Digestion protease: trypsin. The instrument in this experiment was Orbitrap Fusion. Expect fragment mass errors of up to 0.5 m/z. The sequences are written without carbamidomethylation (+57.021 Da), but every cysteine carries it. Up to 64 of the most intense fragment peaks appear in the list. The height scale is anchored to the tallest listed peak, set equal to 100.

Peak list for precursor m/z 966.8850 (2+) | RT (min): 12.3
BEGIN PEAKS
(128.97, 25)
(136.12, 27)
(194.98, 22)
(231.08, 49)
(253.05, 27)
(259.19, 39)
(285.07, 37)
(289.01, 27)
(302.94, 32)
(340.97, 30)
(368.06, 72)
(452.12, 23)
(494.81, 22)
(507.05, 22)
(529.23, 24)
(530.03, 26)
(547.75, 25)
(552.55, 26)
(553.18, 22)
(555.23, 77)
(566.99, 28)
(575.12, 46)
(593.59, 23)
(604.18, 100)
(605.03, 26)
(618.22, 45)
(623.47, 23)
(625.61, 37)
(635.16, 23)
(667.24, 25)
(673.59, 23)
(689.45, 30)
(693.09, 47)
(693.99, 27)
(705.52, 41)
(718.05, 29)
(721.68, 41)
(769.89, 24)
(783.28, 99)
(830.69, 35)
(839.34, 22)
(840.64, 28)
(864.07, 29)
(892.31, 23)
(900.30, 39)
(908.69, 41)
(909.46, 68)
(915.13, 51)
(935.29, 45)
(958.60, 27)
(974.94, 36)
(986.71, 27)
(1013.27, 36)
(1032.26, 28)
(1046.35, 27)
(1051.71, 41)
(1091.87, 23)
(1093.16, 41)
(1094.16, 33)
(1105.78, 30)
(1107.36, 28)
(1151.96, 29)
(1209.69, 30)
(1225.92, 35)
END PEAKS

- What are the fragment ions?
  m/z 667.24: y5+
m/z 547.75: y9++
m/z 1209.69: y10+ +D
m/z 783.28: y13++ +PQM
m/z 909.46: y15++ +HD
m/z 253.05: b2+ +DH
m/z 368.06: b3+ +D
m/z 839.34: b7+
m/z 575.12: b5-H2O+

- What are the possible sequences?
  DHDPQMDGELKDCCGR (99%)

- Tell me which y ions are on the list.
  y5, y9, y10, y13 and y15.